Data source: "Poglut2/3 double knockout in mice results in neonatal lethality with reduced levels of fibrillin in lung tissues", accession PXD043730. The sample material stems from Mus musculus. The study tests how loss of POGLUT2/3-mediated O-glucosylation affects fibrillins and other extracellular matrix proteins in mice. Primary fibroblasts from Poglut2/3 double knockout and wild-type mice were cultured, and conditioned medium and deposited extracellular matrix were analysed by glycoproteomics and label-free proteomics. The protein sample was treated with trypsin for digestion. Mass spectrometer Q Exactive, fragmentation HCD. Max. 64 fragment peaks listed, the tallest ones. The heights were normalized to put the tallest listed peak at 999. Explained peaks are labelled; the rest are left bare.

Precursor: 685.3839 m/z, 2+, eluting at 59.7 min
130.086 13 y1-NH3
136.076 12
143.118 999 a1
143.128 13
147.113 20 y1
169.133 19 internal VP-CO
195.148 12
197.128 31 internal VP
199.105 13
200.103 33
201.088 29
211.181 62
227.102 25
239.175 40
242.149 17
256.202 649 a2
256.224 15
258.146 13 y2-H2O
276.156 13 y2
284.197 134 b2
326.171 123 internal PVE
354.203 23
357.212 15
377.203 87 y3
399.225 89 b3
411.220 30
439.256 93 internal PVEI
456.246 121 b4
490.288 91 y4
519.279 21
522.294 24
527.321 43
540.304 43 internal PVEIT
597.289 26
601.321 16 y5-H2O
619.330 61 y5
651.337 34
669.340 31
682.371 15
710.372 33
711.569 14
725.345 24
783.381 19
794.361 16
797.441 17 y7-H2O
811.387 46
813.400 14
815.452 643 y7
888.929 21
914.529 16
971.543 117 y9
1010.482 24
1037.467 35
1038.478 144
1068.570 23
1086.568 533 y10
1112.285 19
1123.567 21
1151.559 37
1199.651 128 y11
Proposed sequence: (+57.02)-IIDGVPVEITEK [85%]
PTMs: carbamidomethylation on the N-terminus; Calculated monoisotopic mass: 1368.7500 Da; Share of listed intensity explained: 80%; Protein: Periostin (Postn, Q62009); Organism: Mus musculus; Neutral mass: 1368.753 Da; Order not fixed by the main ion series: P6-V7